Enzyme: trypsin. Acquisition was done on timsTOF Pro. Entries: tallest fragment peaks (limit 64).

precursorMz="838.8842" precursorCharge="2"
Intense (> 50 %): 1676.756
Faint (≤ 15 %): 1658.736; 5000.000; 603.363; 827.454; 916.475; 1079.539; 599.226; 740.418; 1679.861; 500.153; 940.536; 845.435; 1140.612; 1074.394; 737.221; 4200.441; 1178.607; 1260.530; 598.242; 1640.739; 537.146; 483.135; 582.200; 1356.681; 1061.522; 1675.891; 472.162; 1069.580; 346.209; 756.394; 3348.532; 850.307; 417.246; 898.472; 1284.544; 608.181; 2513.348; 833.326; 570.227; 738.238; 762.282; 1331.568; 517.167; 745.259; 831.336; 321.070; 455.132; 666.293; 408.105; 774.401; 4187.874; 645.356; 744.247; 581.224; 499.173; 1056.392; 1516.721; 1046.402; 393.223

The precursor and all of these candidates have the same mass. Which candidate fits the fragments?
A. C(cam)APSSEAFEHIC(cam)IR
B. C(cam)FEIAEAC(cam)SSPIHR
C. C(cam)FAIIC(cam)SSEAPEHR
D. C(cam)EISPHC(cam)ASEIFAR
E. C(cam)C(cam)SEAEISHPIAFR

E. The b and y ion matches total 1 for A, 1 for B, 1 for C, 3 for D and 17 for E.

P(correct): 0.99
Annotated peaks: 1676.756 (precursor+), 603.363 (y5+), 827.454 (y7+), 740.418 (y6+), 940.536 (y8+), 1140.612 (y10+), 1074.394 (b9+), 737.221 (b6+), 537.146 (b4+), 1356.681 (y12+), 1069.580 (y9+), 850.307 (b7+), 1284.544 (b11+), 608.181 (b5+), 321.070 (b2+), 408.105 (b3+), 1056.392 (b9-H2O+), 1516.721 (y13+), 1046.402 (a9+), 393.223 (y3+)